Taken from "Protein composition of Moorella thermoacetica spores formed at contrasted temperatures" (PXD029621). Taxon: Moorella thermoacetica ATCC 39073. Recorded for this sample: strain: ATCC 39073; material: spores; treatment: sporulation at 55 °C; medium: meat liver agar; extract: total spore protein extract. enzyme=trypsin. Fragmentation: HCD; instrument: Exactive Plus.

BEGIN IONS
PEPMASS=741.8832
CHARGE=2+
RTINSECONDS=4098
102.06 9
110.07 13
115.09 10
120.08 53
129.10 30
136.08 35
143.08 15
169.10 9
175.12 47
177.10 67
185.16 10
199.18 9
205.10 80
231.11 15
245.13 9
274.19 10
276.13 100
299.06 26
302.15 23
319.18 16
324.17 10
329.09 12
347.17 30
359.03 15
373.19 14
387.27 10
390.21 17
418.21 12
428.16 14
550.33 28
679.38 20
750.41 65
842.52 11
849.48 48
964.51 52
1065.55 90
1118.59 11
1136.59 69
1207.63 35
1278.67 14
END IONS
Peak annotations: y1 (175.12), y2 (274.19), y3 (387.27), y4 (550.33), y5 (679.38), y6 (750.41), y7 (849.48), y8 (964.51), y9 (1065.55), y10 (1136.59), y11 (1207.63), y12 (1278.67), b2 (205.10), b3 (276.13), b4 (347.17), b5 (418.21), y10-18 (1118.59), a2 (177.10), a4 (319.18), a5 (390.21), internal AA-28 (115.09), internal AA (143.08), Imm-E (102.06), Imm-F (120.08), Imm-Y (136.08)
Call: GFAAATDVAEYLVR
Probability: 99%
Formula: C67H103N17O21; Error: +0.3 ppm; Intensity explained: 81%; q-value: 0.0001; Neutral mass: 1481.752 Da; Residues whose order the peaks leave open: G1-F2